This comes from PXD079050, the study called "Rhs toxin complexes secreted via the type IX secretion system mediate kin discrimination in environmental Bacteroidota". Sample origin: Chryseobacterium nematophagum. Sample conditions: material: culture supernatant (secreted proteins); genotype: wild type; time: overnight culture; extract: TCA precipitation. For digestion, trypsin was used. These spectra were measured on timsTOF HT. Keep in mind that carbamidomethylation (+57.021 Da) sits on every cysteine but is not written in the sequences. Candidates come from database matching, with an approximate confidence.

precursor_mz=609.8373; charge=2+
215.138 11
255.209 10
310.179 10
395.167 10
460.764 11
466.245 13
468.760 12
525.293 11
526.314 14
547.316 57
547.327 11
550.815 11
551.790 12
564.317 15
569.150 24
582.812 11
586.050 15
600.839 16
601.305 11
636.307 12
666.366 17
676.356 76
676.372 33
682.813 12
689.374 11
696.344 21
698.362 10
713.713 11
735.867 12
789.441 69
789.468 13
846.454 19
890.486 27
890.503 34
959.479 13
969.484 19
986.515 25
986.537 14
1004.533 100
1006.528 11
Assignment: TINTLESATLR, secure
Modified residues: none
Molecular formula: C51H91N15O19
Precursor mass error: -1.2 ppm
Intensity explained: 43%
Neutral mass: 1217.660 Da
Order not shown by the fragments: T1-I2, S7-R11
Marked peaks: b2 = 215.138; y5 = 547.316; y6 = 676.356; y7 = 789.441; y8 = 890.486; y9-H2O = 986.515; y9 = 1004.533